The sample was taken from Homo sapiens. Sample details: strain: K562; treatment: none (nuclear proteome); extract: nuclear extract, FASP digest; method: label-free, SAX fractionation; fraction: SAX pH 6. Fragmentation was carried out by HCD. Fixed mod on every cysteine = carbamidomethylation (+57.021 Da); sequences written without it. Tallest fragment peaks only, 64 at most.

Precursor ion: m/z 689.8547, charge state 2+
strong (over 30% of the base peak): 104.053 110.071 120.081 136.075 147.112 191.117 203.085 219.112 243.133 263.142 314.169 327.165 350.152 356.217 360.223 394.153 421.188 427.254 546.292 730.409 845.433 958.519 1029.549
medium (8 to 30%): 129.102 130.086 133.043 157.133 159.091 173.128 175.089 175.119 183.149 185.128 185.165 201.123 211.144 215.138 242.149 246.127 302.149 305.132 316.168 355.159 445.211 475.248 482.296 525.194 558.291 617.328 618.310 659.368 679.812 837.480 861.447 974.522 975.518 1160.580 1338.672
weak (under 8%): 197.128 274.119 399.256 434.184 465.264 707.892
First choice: AFMALDALADGGVK (99%)
Mods: none; Molecular formula: C61H99N15O19S; Calculated monoisotopic mass: 1377.6962 Da; Taxon: Homo sapiens; Precursor neutral mass: 1377.695 Da; Stretches of unproven order: A1-F2, G11-V13
Peak labels: 104.053 = immonium M; 120.081 = immonium F; 129.102 = y1-18; 130.086 = y1-17; 147.112 = y1; 157.133 = AL-28 internal; 175.089 = MA-28 internal; 185.128 = AL internal; 191.117 = a2; 203.085 = MA internal; 219.112 = b2; 316.168 = MAL internal; 350.152 = b3; 360.223 = y4; 421.188 = b4; 475.248 = y5; 546.292 = y6; 659.368 = y7; 730.409 = y8; 845.433 = y9; 958.519 = y10; 1029.549 = y11; 1160.580 = y12